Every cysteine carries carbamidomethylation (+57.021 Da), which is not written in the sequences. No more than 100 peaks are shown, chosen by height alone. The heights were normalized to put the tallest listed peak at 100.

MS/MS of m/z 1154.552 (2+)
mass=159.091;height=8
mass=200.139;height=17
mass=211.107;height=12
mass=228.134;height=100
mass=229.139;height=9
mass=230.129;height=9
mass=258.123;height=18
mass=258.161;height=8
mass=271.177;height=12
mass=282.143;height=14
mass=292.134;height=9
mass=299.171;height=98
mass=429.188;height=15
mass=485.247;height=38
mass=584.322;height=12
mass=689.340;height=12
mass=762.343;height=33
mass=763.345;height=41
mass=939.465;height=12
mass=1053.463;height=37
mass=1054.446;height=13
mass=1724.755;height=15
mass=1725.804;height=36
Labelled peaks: y2 at 292.134, y5 at 762.343, y7 at 1053.463, y13 at 1724.755, b2 at 228.134, b3 at 299.171, b4 at 485.247, b5 at 584.322, b2-NH3 at 211.107, b3-NH3 at 282.143, a2 at 200.139, a3 at 271.177, internal AW-CO at 230.129, internal AW at 258.123, internal YQH at 429.188, immonium W at 159.091, b2 isotope at 229.139
Peptide matches: {"NLAWVDSDQLLYQHFWCL": "90%"}
Modifications: only the fixed ones | Calculated mass: 2307.0783 Da | Matched intensity: 79% | Bond coverage: 7 of 17 | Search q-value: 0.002 | Protein: Large ribosomal subunit protein mL37 (MRPL37, Q9BZE1) | Residues: 372-389 | Observed mass: 2307.089 Da | Residues whose order the peaks leave open: N1-L2, D6-L11, Y12-Q13, H14-W16, C17-L18

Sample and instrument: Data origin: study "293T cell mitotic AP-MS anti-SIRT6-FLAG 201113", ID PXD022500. The sample is from Homo sapiens. Paclitaxel-arrested 293T cells lysed, anti-FLAG immunoprecipitation, SDS-PAGE, in-gel tryptic digestion; nano-LC C18 120 min gradient, Q Exactive HF-X DDA, ion trap CID MS/MS; Sequest HT/Proteome Discoverer and SAINT scoring. Experimental condition: strain: HEK293T; material: cells; treatment: paclitaxel (mitotic arrest); time: mitosis; medium: DMEM with 10% fetal bovine serum; extract: anti-FLAG immunoprecipitation, in-gel digest. For digestion, trypsin was used. MS2 fragmentation method: HCD.